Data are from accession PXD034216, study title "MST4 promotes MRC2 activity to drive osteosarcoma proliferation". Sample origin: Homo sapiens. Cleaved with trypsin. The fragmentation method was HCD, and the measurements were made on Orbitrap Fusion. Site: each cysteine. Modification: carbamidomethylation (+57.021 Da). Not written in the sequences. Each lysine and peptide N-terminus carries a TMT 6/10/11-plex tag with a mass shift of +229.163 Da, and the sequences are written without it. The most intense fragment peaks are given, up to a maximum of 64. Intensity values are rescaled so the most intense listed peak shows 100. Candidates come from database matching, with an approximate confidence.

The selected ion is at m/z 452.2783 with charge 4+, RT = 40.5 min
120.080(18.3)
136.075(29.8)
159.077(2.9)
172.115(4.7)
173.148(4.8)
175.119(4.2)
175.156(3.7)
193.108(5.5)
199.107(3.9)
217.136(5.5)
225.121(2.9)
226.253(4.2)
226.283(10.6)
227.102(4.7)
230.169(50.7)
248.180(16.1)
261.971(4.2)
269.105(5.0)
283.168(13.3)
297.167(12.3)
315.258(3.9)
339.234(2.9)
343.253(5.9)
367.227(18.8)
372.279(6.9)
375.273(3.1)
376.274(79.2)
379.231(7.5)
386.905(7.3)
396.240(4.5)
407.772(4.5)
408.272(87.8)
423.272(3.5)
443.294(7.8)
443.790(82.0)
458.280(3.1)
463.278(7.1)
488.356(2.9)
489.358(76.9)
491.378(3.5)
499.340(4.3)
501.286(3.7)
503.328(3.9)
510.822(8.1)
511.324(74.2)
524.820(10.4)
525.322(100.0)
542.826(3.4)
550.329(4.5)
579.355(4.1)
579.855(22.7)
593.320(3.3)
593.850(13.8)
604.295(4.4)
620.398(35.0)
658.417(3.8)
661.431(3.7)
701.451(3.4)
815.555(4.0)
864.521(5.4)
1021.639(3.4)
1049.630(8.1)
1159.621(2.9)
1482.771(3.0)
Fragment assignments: 136.075: Imm-Y | 230.169: cleaved tag | 269.105: HM internal | 315.258: a1 | 343.253: b1 | 376.274: y1 | 379.231: y4 2+ | 396.240: b6 3+ | 408.272: b3 2+ | 443.790: b4 2+ | 489.358: y2 | 525.322: b5 2+ | 593.850: b6 2+ | 620.398: y3 | 1021.639: a5 | 1049.630: b5
Ranking:
#1 IKDAYHMLK, very strong
Modifications: only the fixed ones | Elemental formula: C75[13C]12H143N16[15N]3O19S | Calculated monoisotopic mass: 1805.0842 Da | Error: -0.1 ppm | Matched intensity: 62% | Bond coverage: 7 of 8 | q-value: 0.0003 | Taxon: Homo sapiens | Measured neutral mass: 1805.084 Da | Stretches of unproven order: K2-D3